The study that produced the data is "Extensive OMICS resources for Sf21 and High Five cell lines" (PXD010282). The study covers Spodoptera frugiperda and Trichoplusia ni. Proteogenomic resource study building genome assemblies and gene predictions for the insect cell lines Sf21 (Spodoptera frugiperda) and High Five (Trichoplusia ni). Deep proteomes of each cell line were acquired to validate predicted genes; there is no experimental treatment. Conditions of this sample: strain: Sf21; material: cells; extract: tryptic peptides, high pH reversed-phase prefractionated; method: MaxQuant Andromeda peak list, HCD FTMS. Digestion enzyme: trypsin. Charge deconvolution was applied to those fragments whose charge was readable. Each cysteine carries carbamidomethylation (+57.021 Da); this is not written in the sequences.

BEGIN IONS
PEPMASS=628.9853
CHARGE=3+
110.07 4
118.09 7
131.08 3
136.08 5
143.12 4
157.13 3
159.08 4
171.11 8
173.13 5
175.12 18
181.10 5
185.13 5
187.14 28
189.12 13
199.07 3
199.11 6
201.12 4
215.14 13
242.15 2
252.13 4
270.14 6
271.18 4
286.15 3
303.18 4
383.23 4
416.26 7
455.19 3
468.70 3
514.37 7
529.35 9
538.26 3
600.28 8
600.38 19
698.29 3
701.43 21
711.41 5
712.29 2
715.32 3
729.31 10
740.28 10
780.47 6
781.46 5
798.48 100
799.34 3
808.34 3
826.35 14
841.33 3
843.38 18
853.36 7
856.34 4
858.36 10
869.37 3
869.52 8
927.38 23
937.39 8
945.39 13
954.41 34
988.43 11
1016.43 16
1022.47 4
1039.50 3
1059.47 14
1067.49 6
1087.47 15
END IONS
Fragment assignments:
y1 +R: 175.12
y2 +Q: 303.18
y3 +L: 416.26
y4 +L: 529.35
y5 +A: 600.38
y6 +T: 701.43
y7 +P: 798.48
y8 +A: 869.52
b5: 600.28
b6 +E: 729.31
b7 +E: 858.36
b8 +S: 945.39
b9 +A: 1016.43
b10 +A: 1087.47
y2-NH3: 286.15
y7-H2O: 780.47
y7-NH3: 781.46
b6-NH3: 712.29
b7-NH3: 841.33
b8-H2O: 927.38
a9: 988.43
a10: 1059.47
int(SA-CO): 131.08
int(AL-CO): 157.13
int(SA): 159.08
int(PT-CO): 171.11
int(PT-H2O): 181.10
int(AL): 185.13
int(PT): 199.11
int(LQ): 242.15
int(APT-H2O): 252.13
int(APT): 270.14
int(PTAL): 383.23
Call: AQREDEESAAPTALLQR - 99%
Molecular formula: C77H129N25O30
Calculated mass: 1883.9337 Da
Precursor error: +0.2 ppm
Share of listed intensity explained: 62%
Bond coverage: 12 of 16